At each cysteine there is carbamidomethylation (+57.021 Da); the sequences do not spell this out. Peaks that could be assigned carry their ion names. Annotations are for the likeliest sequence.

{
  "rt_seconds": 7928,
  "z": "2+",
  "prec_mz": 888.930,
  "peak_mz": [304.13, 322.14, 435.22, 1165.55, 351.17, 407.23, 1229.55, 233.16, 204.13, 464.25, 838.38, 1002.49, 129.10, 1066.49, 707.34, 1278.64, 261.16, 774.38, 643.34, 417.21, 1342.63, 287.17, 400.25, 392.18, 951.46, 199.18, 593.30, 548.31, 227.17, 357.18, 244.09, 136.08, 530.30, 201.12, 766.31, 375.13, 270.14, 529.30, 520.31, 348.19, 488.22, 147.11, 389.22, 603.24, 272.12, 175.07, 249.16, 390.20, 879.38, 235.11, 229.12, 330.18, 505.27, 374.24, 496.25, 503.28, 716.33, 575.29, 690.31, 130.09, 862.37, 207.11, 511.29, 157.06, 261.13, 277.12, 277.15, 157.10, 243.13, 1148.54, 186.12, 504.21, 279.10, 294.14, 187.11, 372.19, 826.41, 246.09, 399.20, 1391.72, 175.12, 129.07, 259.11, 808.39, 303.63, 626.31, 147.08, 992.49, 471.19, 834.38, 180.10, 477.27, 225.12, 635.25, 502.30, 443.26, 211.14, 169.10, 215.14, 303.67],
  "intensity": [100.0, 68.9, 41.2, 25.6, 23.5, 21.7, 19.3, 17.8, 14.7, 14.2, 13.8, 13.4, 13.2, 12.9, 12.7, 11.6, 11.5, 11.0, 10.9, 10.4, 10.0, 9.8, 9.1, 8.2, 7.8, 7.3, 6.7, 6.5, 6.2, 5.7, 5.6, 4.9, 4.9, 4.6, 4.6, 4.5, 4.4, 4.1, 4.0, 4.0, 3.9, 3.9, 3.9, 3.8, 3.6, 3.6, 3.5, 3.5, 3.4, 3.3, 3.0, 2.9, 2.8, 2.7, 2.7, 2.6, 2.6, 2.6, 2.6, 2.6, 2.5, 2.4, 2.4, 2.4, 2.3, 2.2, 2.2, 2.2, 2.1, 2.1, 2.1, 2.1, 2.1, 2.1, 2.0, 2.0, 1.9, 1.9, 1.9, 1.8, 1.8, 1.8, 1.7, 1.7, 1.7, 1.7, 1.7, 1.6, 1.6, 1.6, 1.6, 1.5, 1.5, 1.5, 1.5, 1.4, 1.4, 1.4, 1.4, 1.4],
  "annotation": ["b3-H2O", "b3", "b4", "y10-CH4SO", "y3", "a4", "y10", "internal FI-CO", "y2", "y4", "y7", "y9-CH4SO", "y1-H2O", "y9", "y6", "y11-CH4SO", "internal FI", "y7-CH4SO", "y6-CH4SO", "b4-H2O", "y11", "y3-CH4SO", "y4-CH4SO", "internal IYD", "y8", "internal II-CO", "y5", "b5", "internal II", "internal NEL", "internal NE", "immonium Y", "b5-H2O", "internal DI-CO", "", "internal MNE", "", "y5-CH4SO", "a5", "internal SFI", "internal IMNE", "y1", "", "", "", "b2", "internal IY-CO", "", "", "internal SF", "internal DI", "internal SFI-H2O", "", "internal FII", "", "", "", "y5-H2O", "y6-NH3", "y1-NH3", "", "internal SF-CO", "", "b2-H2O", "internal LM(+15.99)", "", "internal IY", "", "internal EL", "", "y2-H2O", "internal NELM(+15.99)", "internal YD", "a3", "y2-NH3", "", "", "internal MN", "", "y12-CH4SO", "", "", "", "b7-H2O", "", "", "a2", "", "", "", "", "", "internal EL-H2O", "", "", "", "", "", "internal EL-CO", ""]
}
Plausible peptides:
#1 SSFIIYDIMNELM(+15.99)GK [confident]
Modifications: oxidation on M13
Theoretical neutral mass: 1775.8474 Da
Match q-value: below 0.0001
Organism: Homo sapiens
Neutral mass: 1775.845 Da

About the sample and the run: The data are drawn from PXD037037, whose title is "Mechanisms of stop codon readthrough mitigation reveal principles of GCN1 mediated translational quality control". Species listed for the study: Caenorhabditis elegans and Homo sapiens. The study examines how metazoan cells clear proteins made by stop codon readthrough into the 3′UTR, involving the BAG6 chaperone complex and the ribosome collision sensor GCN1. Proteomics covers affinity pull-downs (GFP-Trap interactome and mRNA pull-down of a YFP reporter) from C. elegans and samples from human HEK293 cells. enzyme=trypsin. The peptide ions were fragmented by HCD; the mass spectrometer was Q Exactive HF.